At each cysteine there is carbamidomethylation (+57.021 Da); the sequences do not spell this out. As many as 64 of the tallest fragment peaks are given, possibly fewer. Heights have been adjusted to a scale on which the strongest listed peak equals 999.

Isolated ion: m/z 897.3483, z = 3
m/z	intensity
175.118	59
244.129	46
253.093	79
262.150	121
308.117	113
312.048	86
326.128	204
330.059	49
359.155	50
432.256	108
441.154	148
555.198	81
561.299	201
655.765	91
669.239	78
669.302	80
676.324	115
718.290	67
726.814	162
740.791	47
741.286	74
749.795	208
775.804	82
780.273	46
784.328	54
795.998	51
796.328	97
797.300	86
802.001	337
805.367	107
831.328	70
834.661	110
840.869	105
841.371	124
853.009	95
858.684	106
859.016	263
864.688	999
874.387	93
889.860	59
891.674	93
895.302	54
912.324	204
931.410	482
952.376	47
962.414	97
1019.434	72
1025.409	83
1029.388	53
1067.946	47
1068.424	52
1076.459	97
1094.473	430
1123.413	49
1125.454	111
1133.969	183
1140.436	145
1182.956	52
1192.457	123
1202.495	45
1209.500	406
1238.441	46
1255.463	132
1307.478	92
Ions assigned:
175.118 y1
262.150 y2
432.256 y4
561.299 y5
676.324 y6
805.367 y7
1029.388 y9
1192.457 y10
1307.478 y11
718.290 y12²⁺
775.804 y13²⁺
889.860 y15²⁺
1068.424 y19²⁺
1125.454 y20²⁺
1182.956 y21²⁺
834.661 y22³⁺
326.128 b3
441.154 b4
555.198 b5
669.239 b6
797.300 b8
912.324 b9
1025.409 b10
1140.436 b11
1255.463 b12
749.795 b14²⁺
831.328 b15²⁺
874.387 y8-H3PO4
931.410 y9-H3PO4
1094.473 y10-H3PO4
1209.500 y11-H3PO4
669.302 y12-H3PO4²⁺
726.814 y13-H3PO4²⁺
784.328 y14-H3PO4²⁺
840.869 y15-H3PO4²⁺
962.414 y18-H3PO4²⁺
1019.434 y19-H3PO4²⁺
1076.459 y20-H3PO4²⁺
1133.969 y21-H3PO4²⁺
1202.495 y22-H3PO4²⁺
308.117 b3-H2O
780.273 b8-NH3
895.302 b9-NH3
1123.413 b11-NH3
1238.441 b12-NH3
740.791 b14-H2O²⁺
741.286 b14-NH3²⁺
864.688 parent-H3PO4³⁺
891.674 parent-NH3³⁺
244.129 DK internal
253.093 HD internal
359.155 DDK internal
841.371 y15-H3PO4²⁺ isotope
Hits:
1. GMHDNNGADLDDKDYGS(+79.97)EDEAVSR (0.99)
Elemental formula: C103H157N32O49PS | Monoisotopic mass: 2689.0235 Da | Error: -0.2 ppm | Intensity explained: 85% | Bond coverage: 19 of 23

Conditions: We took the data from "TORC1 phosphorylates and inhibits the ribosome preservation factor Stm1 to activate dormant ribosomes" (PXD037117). The study's record names Saccharomyces cerevisiae and Homo sapiens. MS/MS acquired on Orbitrap Fusion Lumos.